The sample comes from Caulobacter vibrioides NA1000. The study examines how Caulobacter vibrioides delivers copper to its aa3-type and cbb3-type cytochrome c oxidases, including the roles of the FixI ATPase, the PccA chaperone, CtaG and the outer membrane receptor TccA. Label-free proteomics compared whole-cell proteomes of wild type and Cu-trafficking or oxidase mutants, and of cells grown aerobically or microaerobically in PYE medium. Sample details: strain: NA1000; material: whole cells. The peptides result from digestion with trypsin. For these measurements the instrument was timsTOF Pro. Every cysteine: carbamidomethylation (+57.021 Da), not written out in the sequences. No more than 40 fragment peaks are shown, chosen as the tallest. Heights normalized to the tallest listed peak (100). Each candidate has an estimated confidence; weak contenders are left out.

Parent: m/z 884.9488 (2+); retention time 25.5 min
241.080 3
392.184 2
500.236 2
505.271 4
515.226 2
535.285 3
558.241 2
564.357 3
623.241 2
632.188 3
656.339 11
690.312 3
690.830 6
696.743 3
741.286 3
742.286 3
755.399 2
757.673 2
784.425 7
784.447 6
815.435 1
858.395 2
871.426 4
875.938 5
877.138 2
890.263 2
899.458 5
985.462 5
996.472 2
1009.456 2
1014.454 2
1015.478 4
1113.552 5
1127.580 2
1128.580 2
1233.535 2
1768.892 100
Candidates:
1) ILYDHLDDKPPASER | 90%
Chemical formula: C78H121N21O26
Calculated mass: 1767.8792 Da
Precursor error: +2.2 ppm
Cleavages seen: 6 of 14
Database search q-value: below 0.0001
From protein: Cytochrome cbb3 oxidase maturation protein ccoS (ccoS, A0A0H3C7F3)
Protein's organism: Caulobacter vibrioides
Fragment matches:
precursor 1768.892
y6 656.339
y7 784.425
b9 1113.552
y8 899.458
precursor-H2O 2+ 875.938
b8 985.462
b4 505.271
b6 755.399
y9-H2O 996.472
LYD internal 392.184
y10 iso1 1128.580
y10 1127.580